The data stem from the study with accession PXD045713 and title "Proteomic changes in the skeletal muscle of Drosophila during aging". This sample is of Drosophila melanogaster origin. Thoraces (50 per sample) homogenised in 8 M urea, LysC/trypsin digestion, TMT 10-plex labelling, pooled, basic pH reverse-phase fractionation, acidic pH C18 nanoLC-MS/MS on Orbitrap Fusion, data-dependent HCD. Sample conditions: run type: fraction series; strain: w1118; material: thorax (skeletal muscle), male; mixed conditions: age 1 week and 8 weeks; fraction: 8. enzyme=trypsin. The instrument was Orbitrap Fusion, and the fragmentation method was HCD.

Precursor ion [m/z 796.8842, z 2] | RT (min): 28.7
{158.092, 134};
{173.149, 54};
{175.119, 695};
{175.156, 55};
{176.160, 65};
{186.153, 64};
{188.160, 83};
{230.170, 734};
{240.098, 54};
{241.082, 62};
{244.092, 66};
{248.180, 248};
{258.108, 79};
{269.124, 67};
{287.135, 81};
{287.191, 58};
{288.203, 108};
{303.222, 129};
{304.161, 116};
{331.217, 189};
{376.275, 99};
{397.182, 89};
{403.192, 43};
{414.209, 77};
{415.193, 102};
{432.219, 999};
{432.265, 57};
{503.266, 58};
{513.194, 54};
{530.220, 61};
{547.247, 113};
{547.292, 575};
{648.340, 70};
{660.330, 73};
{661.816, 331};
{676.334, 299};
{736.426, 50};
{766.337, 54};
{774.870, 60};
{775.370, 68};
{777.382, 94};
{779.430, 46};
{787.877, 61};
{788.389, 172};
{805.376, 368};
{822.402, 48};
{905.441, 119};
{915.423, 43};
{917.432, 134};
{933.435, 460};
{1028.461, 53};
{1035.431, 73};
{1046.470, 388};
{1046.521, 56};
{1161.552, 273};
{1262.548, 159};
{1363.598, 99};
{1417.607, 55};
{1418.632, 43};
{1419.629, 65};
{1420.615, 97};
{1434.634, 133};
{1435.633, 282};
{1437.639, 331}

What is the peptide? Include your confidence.
[TMT6plex]-TTDEEQIDQER
Chance of being right: 99%

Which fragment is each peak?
[(158.092, "y1-NH3"), (175.119, "y1"), (230.170, "intact tag"), (240.098, "int EQ-H2O"), (244.092, "int DQ"), (258.108, "int EQ"), (287.135, "y2-NH3"), (303.222, "a1"), (304.161, "y2"), (331.217, "b1"), (414.209, "y3-H2O"), (415.193, "y3-NH3"), (432.219, "y3"), (432.265, "b2"), (530.220, "y4-NH3"), (547.247, "y4"), (547.292, "b3"), (648.340, "a4"), (660.330, "y5"), (676.334, "b4"), (777.382, "a5"), (787.877, "p-H2O(2+)"), (788.389, "y6"), (805.376, "b5"), (905.441, "a6"), (915.423, "b6-H2O"), (917.432, "y7"), (933.435, "b6"), (1028.461, "y8-H2O"), (1046.470, "y8"), (1046.521, "b7"), (1161.552, "b8"), (1262.548, "y10")]

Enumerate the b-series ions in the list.
b1, b2, b3, b4, b5, b6, b7 and b8.

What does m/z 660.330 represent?
The ion y5 accounts for m/z 660.330: the last 5 residues (IDQER), charge 1+.